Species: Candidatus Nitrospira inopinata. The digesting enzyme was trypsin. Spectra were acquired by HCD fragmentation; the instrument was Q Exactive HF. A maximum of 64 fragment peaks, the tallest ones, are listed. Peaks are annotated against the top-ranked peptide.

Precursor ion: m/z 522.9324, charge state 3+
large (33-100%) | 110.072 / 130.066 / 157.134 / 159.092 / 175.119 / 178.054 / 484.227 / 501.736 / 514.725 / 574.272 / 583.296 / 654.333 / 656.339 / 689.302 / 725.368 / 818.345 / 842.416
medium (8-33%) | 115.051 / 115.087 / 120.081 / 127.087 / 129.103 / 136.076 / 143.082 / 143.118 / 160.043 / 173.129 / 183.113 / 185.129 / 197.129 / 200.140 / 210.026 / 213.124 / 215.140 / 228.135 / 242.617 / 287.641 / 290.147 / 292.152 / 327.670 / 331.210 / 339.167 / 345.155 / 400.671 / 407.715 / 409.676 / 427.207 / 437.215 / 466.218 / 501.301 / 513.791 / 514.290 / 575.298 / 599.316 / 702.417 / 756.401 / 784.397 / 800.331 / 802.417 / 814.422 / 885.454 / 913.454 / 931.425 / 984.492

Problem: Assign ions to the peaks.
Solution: [(175.119, "y1 +R"), (290.147, "y2 +D"), (427.207, "y3 +H"), (484.227, "y4 +G"), (242.617, "y4++"), (583.296, "y5 +V"), (292.152, "y5++"), (654.333, "y6 +A"), (327.670, "y6++"), (725.368, "y7 +A"), (599.316, "b5"), (656.339, "b6 +G"), (842.416, "b7 +W"), (913.454, "b8 +A"), (984.492, "b9 +A"), (466.218, "y4-H2O"), (814.422, "a7"), (885.454, "a8"), (115.087, "int AA-CO"), (143.082, "int AA"), (228.135, "int AVG"), (110.072, "H immonium"), (159.092, "W immonium")]

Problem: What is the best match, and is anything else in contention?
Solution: VRLDDGWAAVGHDR
Estimated confidence: very strong
Also possible: n/a

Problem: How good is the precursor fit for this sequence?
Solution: Calculated m/z: 522.9306; error: +3.5 ppm.

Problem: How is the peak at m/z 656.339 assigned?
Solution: The ion b6 accounts for m/z 656.339: the first 6 residues (VRLDDG), charge 1+.

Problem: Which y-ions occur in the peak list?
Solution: y1, y2, y3, y4, y5, y6 and y7.

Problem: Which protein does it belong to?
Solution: Uroporphyrinogen decarboxylase (hemE, A0A0S4KT23), residues 266 to 279.